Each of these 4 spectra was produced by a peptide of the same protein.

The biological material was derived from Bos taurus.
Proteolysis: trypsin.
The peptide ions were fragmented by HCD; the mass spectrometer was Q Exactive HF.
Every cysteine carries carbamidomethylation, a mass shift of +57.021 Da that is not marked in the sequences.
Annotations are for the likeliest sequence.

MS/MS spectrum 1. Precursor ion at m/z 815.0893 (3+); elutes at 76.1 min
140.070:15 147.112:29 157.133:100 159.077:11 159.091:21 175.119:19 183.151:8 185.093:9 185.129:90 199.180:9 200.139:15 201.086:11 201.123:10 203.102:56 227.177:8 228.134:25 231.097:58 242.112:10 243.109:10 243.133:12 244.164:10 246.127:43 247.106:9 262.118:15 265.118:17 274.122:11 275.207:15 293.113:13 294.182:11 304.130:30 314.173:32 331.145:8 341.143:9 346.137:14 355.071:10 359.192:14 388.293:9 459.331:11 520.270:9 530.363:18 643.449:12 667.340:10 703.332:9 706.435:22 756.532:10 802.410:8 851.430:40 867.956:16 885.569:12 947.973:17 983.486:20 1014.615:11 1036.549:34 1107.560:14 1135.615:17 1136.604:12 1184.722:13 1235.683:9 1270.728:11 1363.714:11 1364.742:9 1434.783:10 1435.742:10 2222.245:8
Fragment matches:
  147.112 y1
  203.102 a2
  231.097 b2
  275.207 y2
  388.293 y3
  459.331 y4
  530.363 y5
  643.449 y6
  756.532 y7
  885.569 y8
  1014.615 y9
  1270.728 y11
Putative peptide: TEFNLNQYYQQEELLAAIKK
Estimated probability: 0.99
Could also be: none

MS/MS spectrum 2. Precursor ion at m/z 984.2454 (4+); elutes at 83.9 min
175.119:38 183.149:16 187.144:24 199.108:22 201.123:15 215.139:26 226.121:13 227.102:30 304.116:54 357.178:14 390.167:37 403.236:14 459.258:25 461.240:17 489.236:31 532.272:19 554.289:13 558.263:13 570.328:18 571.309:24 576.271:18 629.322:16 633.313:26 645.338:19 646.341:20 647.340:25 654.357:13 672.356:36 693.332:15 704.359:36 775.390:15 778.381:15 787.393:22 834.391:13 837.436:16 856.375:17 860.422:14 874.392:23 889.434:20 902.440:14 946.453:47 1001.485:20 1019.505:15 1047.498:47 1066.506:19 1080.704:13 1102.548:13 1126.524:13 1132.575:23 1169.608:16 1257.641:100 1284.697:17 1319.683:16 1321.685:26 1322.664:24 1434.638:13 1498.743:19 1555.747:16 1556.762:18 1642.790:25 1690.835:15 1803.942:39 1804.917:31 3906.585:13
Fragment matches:
  175.119 y1
  187.144 a2
  199.108 TP internal
  215.139 b2
  227.102 PE internal
  357.178 LEN internal
  390.167 PEY internal
  403.236 y3
  489.236 PEYV internal
  532.272 y4
  554.289 b5-NH3
  571.309 b5
  629.322 y12(2+)
  633.313 y5
  654.357 b6-H2O
  672.356 b6
  704.359 y6
  775.390 y7
  778.381 y16(2+)
  787.393 b14-H2O(2+)
  889.434 y8
  946.453 y9
  1047.498 y10
  1257.641 y12
  1498.743 y15
  1555.747 y16
  1556.762 y16 iso1
  1642.790 y17
  1690.835 b15
  1803.942 b16
Putative peptide: TLENLTPDTKYEVSVIPEYVSGPGSPLTGNAATEEVR
Estimated probability: 0.99
Could also be: none

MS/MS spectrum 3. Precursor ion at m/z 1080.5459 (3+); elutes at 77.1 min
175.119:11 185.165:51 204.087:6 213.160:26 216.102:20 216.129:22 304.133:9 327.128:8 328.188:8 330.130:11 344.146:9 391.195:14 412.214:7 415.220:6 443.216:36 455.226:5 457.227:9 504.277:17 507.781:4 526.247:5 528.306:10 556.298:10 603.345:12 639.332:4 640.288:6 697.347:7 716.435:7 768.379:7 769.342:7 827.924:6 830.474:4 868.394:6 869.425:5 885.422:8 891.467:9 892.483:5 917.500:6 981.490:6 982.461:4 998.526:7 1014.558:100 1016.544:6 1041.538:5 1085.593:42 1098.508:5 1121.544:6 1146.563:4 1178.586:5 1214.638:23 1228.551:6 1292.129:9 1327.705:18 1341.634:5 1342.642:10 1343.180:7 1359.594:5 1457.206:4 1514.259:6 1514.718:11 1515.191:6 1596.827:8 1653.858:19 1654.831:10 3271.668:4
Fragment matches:
  175.119 y1
  185.165 a2
  213.160 b2
  327.128 GPGD internal
  328.188 b3
  330.130 VDD internal
  344.146 DDL internal
  391.195 y3
  415.220 a4
  443.216 b4
  504.277 y4
  507.781 y9(2+)
  528.306 a5
  556.298 b5
  603.345 y5
  639.332 b6-H2O
  716.435 y6
  830.474 y7
  868.394 b8-NH3
  885.422 b8
  891.467 y17(2+)
  917.500 y8
  981.490 b9-NH3
  998.526 b9
  1014.558 y9
  1041.538 y20(2+)
  1085.593 y10
  1121.544 y21(2+)
  1214.638 y11
  1292.129 y24(2+)
  1327.705 y12
  1341.634 b12-H2O
  1359.594 b12
  1514.259 y28(2+)
  1596.827 y15
  1653.858 y16
Putative peptide: IVDDLTNNLCNSVKGPGDLEAPSNLVLSER
Estimated probability: 0.99
Could also be: none

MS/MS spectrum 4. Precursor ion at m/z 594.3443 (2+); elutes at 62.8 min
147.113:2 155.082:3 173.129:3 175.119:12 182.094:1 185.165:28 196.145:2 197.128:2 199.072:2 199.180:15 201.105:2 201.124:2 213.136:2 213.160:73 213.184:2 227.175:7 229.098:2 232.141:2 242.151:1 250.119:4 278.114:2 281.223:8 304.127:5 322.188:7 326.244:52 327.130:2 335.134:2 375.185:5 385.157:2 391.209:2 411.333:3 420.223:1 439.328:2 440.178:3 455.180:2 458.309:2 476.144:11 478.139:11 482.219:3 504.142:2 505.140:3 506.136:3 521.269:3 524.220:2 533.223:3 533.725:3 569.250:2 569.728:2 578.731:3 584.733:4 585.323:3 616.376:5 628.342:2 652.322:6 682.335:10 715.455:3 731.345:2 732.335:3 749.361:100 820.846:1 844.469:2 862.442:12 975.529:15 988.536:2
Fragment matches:
  175.119 y1
  185.165 a2
  199.180 LL-CO internal
  201.105 PM-CO internal
  213.160 b2
  227.175 LL internal
  229.098 PM internal
  326.244 b3
  375.185 y7(2+)
  411.333 a4
  420.223 y4
  439.328 b4
  521.269 y5
  731.345 y7-H2O
  732.335 y7-NH3
  749.361 y7
  862.442 y8
  975.529 y9
Putative peptide: VLLIPMTTGSR
Estimated probability: 0.99
Could also be: none

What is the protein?
Collagen alpha-1(XII) chain (COL12A1, F1N401).